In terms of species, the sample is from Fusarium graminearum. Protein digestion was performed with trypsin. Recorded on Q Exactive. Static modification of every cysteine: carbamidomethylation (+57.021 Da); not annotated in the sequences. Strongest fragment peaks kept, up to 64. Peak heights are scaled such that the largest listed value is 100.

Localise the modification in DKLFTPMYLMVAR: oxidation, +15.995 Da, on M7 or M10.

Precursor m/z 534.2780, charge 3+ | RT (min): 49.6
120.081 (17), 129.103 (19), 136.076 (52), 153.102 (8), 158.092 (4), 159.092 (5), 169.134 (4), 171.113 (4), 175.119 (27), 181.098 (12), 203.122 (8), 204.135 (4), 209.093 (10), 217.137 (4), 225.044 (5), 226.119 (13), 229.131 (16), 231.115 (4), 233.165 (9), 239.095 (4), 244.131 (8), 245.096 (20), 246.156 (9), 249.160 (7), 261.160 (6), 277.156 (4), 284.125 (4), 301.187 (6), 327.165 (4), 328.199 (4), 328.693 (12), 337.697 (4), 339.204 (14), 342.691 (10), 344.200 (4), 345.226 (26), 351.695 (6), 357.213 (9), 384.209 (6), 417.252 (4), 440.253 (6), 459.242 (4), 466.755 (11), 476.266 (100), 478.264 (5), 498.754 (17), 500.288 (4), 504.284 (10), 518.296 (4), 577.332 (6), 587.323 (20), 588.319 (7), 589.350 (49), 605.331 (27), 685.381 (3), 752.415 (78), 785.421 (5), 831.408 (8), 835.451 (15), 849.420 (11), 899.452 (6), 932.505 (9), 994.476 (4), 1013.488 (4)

It sits on M7: DKLFTPM[Oxidation]YLMVAR. M7, not M10, is consistent with y4 at 476.266, y5 at 589.350 and y6 at 752.415.

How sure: almost certain, 99%
Peak assignments: y1 (175.12); y2 (246.16); y3 (345.23); y4 (476.27); y5 (589.35); y6 (752.42); y7 (899.45); y8 2+ (498.75); b2 (244.13); b3 (357.21); b4 (504.28); b5 (605.33); b6 2+ (351.70); b7 (849.42); y1-NH3 (158.09); y2-NH3 (229.13); y3-NH3 (328.20); y4-NH3 (459.24); y7-CH4SO (835.45); y8-CH4SO (932.51); y8-CH4SO 2+ (466.76); b2-H2O (226.12); b3-H2O (339.20); b5-H2O (587.32); b6-H2O 2+ (342.69); b7-CH4SO (785.42); b7-H2O (831.41); b8-H2O (994.48); a5 (577.33); internal VA (171.11); internal MV-CO (203.12); internal MV (231.12); internal LF-CO (233.17); internal PM[Oxidation] (245.10); internal YL-CO (249.16); internal LF (261.16); internal YL (277.16); internal LMV (344.20); F immonium (120.08); Y immonium (136.08)